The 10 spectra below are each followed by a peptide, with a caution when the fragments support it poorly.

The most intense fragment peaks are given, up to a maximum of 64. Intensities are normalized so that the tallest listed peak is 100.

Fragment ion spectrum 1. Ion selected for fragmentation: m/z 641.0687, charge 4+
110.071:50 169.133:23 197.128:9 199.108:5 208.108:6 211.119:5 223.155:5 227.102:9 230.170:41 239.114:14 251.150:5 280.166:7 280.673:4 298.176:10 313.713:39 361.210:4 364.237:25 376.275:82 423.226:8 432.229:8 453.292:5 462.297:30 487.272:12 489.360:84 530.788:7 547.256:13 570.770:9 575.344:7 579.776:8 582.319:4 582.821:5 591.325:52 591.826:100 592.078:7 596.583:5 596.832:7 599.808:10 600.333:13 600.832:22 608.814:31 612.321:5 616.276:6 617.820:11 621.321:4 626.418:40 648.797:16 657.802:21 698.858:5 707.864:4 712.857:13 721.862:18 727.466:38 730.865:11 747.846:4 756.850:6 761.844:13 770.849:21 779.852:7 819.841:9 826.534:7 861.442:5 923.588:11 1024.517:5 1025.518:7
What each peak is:
376.275  y1+ +K(+229.16)
489.360  y2+ +L
626.418  y3+ +H
313.713  y3++
727.466  y4+ +T
364.237  y4++
826.534  y5+ +V
923.588  y6+ +P
462.297  y6++
575.344  y8++ +PE
432.229  b2+ +(+229.16)-SD
547.256  b3+ +D
579.776  b6++ +S(+79.97)K(+229.16)S
819.841  b10++
453.292  y6-H2O++
616.276  b4-H3PO4+
487.272  b5-H3PO4++
530.788  b6-H3PO4++
570.770  b6-H2O++
657.802  b8-H3PO4++
770.849  b10-H3PO4++
169.133  int(PV-CO)
197.128  int(PV)
199.108  int(PE-CO)
211.119  int(TH-CO)
223.155  int(HL-CO)
227.102  int(PE)
239.114  int(TH)
251.150  int(HL)
280.166  int(PVT-H2O)
298.176  int(PVT)
423.226  int(PEPV)
110.071  Imm-H
230.170  cleaved tag
First choice: (+229.16)-SDDS(+79.97)K(+229.16)SSS(+79.97)PEPVTHLK(+229.16)
Chance of being right: 75%
Could also be: (+229.16)-SDDS(+79.97)K(+229.16)SS(+79.97)SPEPVTHLK(+229.16) (15%)

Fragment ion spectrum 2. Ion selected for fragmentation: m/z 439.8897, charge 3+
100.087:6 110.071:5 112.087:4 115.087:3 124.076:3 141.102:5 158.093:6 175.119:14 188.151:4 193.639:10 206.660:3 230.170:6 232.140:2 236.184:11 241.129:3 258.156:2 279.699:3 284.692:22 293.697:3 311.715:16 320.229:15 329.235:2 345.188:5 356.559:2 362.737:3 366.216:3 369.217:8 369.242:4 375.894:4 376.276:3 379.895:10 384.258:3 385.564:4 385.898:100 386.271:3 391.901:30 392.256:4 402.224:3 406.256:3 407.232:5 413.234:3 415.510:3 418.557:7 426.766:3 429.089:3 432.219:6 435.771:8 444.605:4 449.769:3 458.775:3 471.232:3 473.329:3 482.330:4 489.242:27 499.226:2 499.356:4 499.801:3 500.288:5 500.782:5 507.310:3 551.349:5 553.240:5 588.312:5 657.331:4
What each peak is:
175.119  y1+ +R
553.240  y5+
386.271  b1+ +(+229.16)-R
193.639  b1++
499.356  b2+ +L
158.093  y1-NH3+
258.156  y2-CH4SO+
345.188  y3-CH4SO+
432.219  y4-CH4SO+
489.242  y5-CH4SO+
588.312  y6-CH4SO+
482.330  b2-NH3+
284.692  b3-H3PO4++
362.737  b5-H3PO4++
406.256  b6-H3PO4++
449.769  b7-H3PO4++
407.232  prec-H3PO4+++
418.557  prec-CH4SO+++
112.087  Imm-R-NH3
230.170  cleaved tag
First choice: (+229.16)-RLS(+79.97)VGSSM(+15.99)R
Chance of being right: 99%

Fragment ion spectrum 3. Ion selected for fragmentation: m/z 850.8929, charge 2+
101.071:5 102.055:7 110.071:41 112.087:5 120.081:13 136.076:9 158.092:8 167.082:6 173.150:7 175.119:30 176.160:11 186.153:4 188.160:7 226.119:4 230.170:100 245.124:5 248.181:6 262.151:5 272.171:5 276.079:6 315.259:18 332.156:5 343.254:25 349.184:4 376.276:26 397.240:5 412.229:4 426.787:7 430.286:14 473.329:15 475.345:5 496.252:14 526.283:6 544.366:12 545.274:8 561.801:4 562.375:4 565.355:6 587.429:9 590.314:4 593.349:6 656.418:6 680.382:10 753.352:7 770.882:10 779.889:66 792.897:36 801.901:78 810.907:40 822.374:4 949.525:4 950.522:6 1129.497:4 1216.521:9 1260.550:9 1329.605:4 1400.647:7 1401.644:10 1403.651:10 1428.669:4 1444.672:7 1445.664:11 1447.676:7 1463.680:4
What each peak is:
175.119  y1+ +R
262.151  y2+ +S
349.184  y3+ +S
496.252  y4+ +F
753.352  y6+ +QE
343.254  b1+ +(+229.16)-L
430.286  b2+ +S
593.349  b3+ +Y
680.382  b4+ +S
158.092  y1-NH3+
245.124  y2-NH3+
332.156  y3-NH3+
822.374  y7-H3PO4+
1260.550  y11-H3PO4+
315.259  a1+
565.355  a3+
801.901  prec-H3PO4++
101.071  Imm-Q
102.055  Imm-E
112.087  Imm-R-NH3
120.081  Imm-F
136.076  Imm-Y
230.170  cleaved tag
First choice: (+229.16)-LSYSTS(+79.97)QEFSSR
Chance of being right: 70%
Could also be: (+229.16)-LSYST(+79.97)SQEFSSR (25%)

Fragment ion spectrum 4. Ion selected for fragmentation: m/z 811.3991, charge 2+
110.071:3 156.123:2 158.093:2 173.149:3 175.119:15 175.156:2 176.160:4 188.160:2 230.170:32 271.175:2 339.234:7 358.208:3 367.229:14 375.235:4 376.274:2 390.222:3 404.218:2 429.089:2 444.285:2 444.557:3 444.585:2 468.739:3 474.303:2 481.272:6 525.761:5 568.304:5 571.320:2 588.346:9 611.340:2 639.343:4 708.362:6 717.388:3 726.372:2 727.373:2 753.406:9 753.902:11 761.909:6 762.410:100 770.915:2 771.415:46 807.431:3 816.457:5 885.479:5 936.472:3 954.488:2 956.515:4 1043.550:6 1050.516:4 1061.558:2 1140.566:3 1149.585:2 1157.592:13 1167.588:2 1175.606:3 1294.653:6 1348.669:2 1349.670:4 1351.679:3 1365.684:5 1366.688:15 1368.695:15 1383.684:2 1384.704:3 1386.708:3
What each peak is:
175.119  y1+ +R
375.235  y3+ +SL
474.303  y4+ +V
588.346  y5+ +N
717.388  y6+ +E
816.457  y7+ +V
367.229  b1+ +(+229.16)-H
481.272  b2+ +N
568.304  b3+ +S
639.343  b4+ +A
158.093  y1-NH3+
271.175  y2-NH3+
358.208  y3-NH3+
571.320  y5-NH3+
885.479  y8-H3PO4+
956.515  y9-H3PO4+
1043.550  y10-H3PO4+
1157.592  y11-H3PO4+
708.362  b5-H3PO4+
807.431  b6-H3PO4+
404.218  b6-H3PO4++
936.472  b7-H3PO4+
468.739  b7-H3PO4++
1050.516  b8-H3PO4+
525.761  b8-H3PO4++
1149.585  b9-H3PO4+
339.234  a1+
762.410  prec-H3PO4++
110.071  Imm-H
230.170  cleaved tag
First choice: (+229.16)-HNSAS(+79.97)VENVSLR
Chance of being right: 99%

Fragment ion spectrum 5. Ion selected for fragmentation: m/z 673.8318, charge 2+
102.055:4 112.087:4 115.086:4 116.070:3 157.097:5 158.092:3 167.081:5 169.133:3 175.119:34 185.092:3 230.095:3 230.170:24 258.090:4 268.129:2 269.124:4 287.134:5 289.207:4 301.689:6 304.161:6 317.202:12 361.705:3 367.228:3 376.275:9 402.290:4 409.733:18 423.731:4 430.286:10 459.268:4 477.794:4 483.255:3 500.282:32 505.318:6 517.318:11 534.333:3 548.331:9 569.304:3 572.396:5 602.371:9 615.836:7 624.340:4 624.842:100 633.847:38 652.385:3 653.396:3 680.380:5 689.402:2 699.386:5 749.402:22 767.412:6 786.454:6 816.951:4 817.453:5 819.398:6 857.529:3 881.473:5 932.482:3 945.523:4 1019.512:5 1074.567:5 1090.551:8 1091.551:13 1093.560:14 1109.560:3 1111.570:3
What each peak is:
175.119  y1+ +R
304.161  y2+ +E
500.282  y4+ +PV
317.202  b1+ +(+229.16)-S
430.286  b2+ +L
517.318  b3+ +S
680.380  b4+ +Y
158.092  y1-NH3+
287.134  y2-NH3+
483.255  y4-NH3+
569.304  y5-H3PO4+
819.398  y7-H3PO4+
932.482  y8-H3PO4+
749.402  b5-H3PO4+
945.523  b7-H3PO4+
1074.567  b8-H3PO4+
289.207  a1+
402.290  a2+
652.385  a4+
624.842  prec-H3PO4++
102.055  Imm-E
112.087  Imm-R-NH3
230.170  cleaved tag
First choice: (+229.16)-SLSYS(+79.97)PVER
Chance of being right: 99%

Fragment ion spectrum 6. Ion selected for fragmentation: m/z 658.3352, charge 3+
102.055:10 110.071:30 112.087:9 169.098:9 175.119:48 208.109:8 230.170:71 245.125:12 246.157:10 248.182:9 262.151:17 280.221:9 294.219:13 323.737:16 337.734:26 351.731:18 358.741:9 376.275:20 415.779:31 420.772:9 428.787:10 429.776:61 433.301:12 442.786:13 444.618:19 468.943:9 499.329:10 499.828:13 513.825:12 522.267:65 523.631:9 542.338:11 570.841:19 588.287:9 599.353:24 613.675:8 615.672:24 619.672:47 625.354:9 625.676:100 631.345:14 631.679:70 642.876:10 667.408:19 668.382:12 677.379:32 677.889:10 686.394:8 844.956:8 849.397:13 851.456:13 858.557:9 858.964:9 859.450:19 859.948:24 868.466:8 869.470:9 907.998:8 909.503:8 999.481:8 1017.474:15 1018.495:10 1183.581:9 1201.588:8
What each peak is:
175.119  y1+ +R
262.151  y2+ +S
522.267  y4+ +PY
294.219  b1++ +(+229.16)-K(+229.16)
337.734  b2++ +S
858.557  b4+ +PS
429.776  b4++
513.825  b6++ +PA
542.338  b7++ +G
570.841  b8++ +G
599.353  b9++ +G
642.876  b10++ +S
245.125  y2-NH3+
849.397  y9-H3PO4+
1017.474  y11-H3PO4+
420.772  b4-H2O++
677.379  b11-H3PO4++
625.676  prec-H3PO4+++
169.098  int(PA)
112.087  Imm-R-NH3
230.170  cleaved tag
First choice: (+229.16)-K(+229.16)SPSPAGGGSS(+79.97)PYSR
Chance of being right: 95%

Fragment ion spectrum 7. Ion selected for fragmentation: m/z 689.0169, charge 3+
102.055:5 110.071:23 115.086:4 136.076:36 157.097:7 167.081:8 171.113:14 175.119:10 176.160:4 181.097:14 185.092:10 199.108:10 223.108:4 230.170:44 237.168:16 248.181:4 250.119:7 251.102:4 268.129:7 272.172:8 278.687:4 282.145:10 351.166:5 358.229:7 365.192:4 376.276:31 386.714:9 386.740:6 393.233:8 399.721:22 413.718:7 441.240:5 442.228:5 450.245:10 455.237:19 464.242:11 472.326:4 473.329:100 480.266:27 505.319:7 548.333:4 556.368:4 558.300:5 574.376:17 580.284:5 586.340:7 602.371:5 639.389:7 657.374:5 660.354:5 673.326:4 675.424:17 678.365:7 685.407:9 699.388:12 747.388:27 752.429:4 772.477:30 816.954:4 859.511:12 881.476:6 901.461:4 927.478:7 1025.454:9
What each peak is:
376.276  y1+ +K(+229.16)
473.329  y2+ +P
237.168  y2++
574.376  y3+ +T
675.424  y4+ +T
772.477  y5+ +P
386.740  y5++
859.511  y6+ +S
393.233  b1+ +(+229.16)-Y
480.266  b2+ +S
678.365  b4+ +PT
556.368  y3-H2O+
278.687  y3-H2O++
660.354  b4-H2O+
747.388  b5-H3PO4+
1025.454  b7-H2O+
157.097  int(SP-CO)
167.081  int(SP-H2O)
171.113  int(PT-CO)
181.097  int(PT-H2O)
185.092  int(SP)
199.108  int(PT)
223.108  int(YS-CO)
251.102  int(YS)
136.076  Imm-Y
230.170  cleaved tag
First choice: (+229.16)-YSPTS(+79.97)PTYSPTTPK(+229.16)
Chance of being right: 95%

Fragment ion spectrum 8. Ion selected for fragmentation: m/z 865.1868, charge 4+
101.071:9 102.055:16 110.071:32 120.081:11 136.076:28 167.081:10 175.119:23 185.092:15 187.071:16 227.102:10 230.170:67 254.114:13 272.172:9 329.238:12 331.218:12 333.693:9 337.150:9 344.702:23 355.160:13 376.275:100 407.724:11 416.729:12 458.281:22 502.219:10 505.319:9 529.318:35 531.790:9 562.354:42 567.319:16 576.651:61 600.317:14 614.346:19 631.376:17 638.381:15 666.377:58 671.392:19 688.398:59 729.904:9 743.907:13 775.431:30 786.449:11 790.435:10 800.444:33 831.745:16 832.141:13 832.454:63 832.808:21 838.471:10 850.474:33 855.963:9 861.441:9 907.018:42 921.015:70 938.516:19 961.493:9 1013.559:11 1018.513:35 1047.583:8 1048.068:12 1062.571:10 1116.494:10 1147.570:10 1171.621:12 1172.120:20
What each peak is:
376.275  y1+ +K(+229.16)
562.354  y2+ +W
1116.494  y8+
329.238  b1+ +(+229.16)-V
458.281  b2+ +E
529.318  b3+ +A
666.377  b4+ +H
333.693  b4++
743.907  b11++
800.444  b12++ +I
576.651  b13+++ +Q
921.015  b14++ +I
614.346  b14+++
1171.621  b19++
631.376  y3-H3PO4+
688.398  y4-H3PO4+
344.702  y4-H3PO4++
775.431  y5-H3PO4+
832.454  y6-H3PO4+
416.729  y6-H3PO4++
961.493  y7-H3PO4+
1018.513  y8-H3PO4+
855.963  b13-NH3++
1048.068  b17-NH3++
638.381  a4+
167.081  int(PS-H2O)
185.092  int(PS)
187.071  int(EG)
227.102  int(PE)
101.071  Imm-Q
102.055  Imm-E
110.071  Imm-H
230.170  cleaved tag
1172.120  b19++ iso1
First choice: (+229.16)-VEAHPENNRPIIQIPSSTEGEGSGS(+79.97)WK(+229.16)
Chance of being right: 99%

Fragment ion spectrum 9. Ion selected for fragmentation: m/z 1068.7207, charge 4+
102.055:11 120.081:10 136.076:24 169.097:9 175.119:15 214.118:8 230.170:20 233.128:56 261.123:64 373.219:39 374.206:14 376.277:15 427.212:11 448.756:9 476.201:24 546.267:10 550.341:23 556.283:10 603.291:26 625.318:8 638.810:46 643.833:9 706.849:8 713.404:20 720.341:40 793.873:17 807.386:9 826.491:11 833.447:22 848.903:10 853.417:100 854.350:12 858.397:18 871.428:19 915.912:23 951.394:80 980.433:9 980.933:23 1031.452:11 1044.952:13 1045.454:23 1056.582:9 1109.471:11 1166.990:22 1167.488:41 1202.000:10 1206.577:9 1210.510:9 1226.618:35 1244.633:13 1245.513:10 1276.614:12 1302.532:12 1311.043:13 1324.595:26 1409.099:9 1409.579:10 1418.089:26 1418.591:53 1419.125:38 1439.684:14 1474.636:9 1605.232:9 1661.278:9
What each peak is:
175.119  y1+ +R
373.219  y3+ +PT
951.394  y8+
476.201  y8++
1324.595  y11+ +PYI
833.447  b5+
546.267  b7++ +EE
603.291  b8++ +N
1276.614  b9+ +A
638.810  b9++
1439.684  b10+ +Y
720.341  b10++
793.873  b11++ +F
858.397  b12++ +E
915.912  b13++ +D
980.433  b14++ +E
1044.952  b15++ +E
1109.471  b16++ +E
1166.990  b17++ +D
1210.510  b18++ +S
1311.043  b20++ +SN
1418.089  b22++ +VD
1474.636  b23++ +L
556.283  y5-H3PO4+
853.417  y8-H3PO4+
427.212  y8-H3PO4++
1226.618  y11-H3PO4+
1202.000  b18-NH3++
1245.513  b19-NH3++
1302.532  b20-NH3++
1409.579  b22-NH3++
169.097  int(PA)
214.118  int(NV)
233.128  int(PY-CO)
261.123  int(PY)
374.206  int(LPY)
102.055  Imm-E
120.081  Imm-F
136.076  Imm-Y
230.170  cleaved tag
1045.454  b15++ iso1
1167.488  b17++ iso1
1418.591  b22++ iso1
First choice: (+229.16)-RANFDEENAYFEDEEEDSSNVDLPYIPAENS(+79.97)PTR
Chance of being right: 99%

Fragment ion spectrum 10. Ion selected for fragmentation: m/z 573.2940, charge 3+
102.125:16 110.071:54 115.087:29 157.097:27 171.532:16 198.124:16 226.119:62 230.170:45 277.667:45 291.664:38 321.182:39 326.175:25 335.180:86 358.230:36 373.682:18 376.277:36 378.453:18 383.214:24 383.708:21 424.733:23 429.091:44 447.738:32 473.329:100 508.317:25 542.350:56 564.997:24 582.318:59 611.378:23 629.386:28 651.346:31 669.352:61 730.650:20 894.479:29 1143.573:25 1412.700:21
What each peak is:
376.277  y1+ +K(+229.16)
473.329  y2+ +P
358.230  b1+ +(+229.16)-Q
582.318  b3+ +SH
291.664  b3++
669.352  b4+ +S
335.180  b4++
383.708  b5++ +P
447.738  b6++ +Q
542.350  y3-H3PO4+
629.386  y4-H3PO4+
651.346  b4-H2O+
326.175  b4-H2O++
198.124  int(PQ-CO)
226.119  int(PQ)
110.071  Imm-H
230.170  cleaved tag
First choice: (+229.16)-QSHSPQPSS(+79.97)PK(+229.16)
Chance of being right: 95%

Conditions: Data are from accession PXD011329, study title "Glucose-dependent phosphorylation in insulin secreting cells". Species sampled: Rattus norvegicus. Proteolytic enzyme: trypsin. Mass spectrometer used: LTQ Orbitrap Elite.